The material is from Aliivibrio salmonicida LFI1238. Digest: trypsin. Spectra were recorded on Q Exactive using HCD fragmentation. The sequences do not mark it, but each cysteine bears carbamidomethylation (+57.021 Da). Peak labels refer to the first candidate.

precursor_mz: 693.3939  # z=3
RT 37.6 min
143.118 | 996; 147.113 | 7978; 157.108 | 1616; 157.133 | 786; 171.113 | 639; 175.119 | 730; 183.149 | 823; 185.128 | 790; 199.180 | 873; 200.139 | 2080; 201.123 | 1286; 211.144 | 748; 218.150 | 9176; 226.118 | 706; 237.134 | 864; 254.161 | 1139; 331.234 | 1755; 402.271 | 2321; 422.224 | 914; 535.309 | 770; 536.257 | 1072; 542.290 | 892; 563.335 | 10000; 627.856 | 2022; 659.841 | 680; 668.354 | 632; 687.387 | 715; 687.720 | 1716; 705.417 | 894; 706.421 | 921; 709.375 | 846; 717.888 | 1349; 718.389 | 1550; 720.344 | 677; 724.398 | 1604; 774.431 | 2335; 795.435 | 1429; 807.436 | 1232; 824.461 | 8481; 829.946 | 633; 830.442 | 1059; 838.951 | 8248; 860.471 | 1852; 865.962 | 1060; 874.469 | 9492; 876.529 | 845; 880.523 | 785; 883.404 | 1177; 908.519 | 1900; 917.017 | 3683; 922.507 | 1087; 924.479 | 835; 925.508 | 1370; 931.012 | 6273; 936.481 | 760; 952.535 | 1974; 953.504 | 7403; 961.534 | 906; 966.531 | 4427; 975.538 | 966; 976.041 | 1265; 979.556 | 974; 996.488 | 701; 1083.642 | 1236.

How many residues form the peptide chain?
18 residues long.

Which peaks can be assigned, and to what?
{"y1 +K": 147.113, "y2 +A": 218.150, "y3 +L": 331.234, "y4 +A": 402.271, "y10 2+": 563.335, "y11 2+ +E": 627.856, "y17 2+": 961.534, "b2 +RP": 254.161, "b7": 824.461, "b8 +E": 953.504, "b11 2+ +PRE": 668.354, "b12 2+ +V": 717.888, "b13 2+ +L": 774.431, "b14 2+ +E": 838.951, "b15 2+ +A": 874.469, "b16 2+ +L": 931.012, "b17 2+ +A": 966.531, "y2-H2O": 200.139, "y2-NH3": 201.123, "y17-H2O 2+": 952.535, "b2-NH3": 237.134, "b3-H2O 2+": 175.119, "b7-NH3": 807.436, "b8-NH3": 936.481, "b11-NH3 2+": 659.841, "b12-NH3 2+": 709.375, "b14-H2O 2+": 829.946, "b14-NH3 2+": 830.442, "b15-NH3 2+": 865.962, "b16-NH3 2+": 922.507, "a8": 925.508, "parent-H2O 3+": 687.387, "parent-NH3 3+": 687.720, "internal AL-CO": 157.133, "internal PL-CO": 183.149, "internal AL": 185.128, "internal PL": 211.144, "internal PREVLE": 724.398, "b12 2+ M+1": 718.389}

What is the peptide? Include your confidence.
RPLLQTDEPREVLEALAK
Confidence: secure
Not ruled out: n/a
Another precursor seems to contribute: KNDALPSVM(+15.99)GGLGIAVISTSK, 3+, precursor 692.05. Ions: y4 422.224, y5 535.309, b5 542.290, y7 705.417